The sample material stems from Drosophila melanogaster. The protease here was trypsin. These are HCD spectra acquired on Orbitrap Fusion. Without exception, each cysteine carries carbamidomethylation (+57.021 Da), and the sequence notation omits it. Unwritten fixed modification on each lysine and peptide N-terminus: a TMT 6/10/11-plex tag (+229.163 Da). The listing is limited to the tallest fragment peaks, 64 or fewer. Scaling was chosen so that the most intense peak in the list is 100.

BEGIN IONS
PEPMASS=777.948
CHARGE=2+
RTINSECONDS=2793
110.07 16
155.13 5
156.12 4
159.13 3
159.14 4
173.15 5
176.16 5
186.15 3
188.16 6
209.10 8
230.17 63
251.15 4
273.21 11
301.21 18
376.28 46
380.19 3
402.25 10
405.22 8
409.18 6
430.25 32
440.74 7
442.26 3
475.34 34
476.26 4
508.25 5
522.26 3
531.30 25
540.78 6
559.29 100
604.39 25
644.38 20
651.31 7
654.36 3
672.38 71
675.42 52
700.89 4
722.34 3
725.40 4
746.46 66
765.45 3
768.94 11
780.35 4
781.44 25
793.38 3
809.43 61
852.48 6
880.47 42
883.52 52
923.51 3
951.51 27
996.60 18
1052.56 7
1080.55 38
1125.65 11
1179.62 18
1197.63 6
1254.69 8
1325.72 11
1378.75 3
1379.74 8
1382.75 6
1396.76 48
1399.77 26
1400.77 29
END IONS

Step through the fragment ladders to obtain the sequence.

Converting the precursor at m/z 777.948 (2+) to neutral mass gives 1553.881 Da.

The y-ion series, read from the C-terminus, with a start of 19.018 (water plus a proton):
y1 376.28: +357.26 = K(+229.16)
y2 475.34: +99.06 = V
y3 604.39: +129.05 = E
y4 675.42: +71.03 = A
y5 746.46: +71.04 = A
y6 883.52: +137.06 = H
y7 996.60: +113.08 = L/I
y8 1125.65: +129.05 = E
y9 1254.69: +129.04 = E
The last y ion falls 300.20 short of MH+, which corresponds to A with the terminal +229.16

b series | from N-terminus | start H+ (1.007):
b1 301.21: +300.20 = A with the terminal +229.16
b2 430.25: +129.04 = E
b3 559.29: +129.04 = E
b4 672.38: +113.09 = L/I
b5 809.43: +137.05 = H
b6 880.47: +71.04 = A
b7 951.51: +71.04 = A
b8 1080.55: +129.04 = E
b9 1179.62: +99.07 = V
From the last b ion to the whole peptide (MH+, less water): 357.26 = K(+229.16)

The peptide AEELHAAEVK is the match, with a theoretical mass of 1553.882 Da. Note that the steps do not separate L from I.

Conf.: high, 99%
Annotation: 110.07 [Imm-H], 209.10 [internal HA], 230.17 [cleaved tag], 251.15 [internal LH], 273.21 [a1+], 301.21 [b1+], 376.28 [y1+], 380.19 [internal ELH], 402.25 [a2+], 405.22 [b5++], 409.18 [internal HAAE], 430.25 [b2+], 440.74 [b6++], 442.26 [y6++], 475.34 [y2+], 476.26 [b7++], 531.30 [a3+], 540.78 [b8++], 559.29 [b3+], 604.39 [y3+], 644.38 [a4+], 654.36 [b4-H2O+], 672.38 [b4+], 675.42 [y4+], 746.46 [y5+], 768.94 [precursor-H2O++], 781.44 [a5+], 809.43 [b5+], 852.48 [a6+], 880.47 [b6+], 883.52 [y6+], 923.51 [a7+], 951.51 [b7+], 996.60 [y7+], 1052.56 [a8+], 1080.55 [b8+], 1125.65 [y8+], 1179.62 [b9+], 1254.69 [y9+]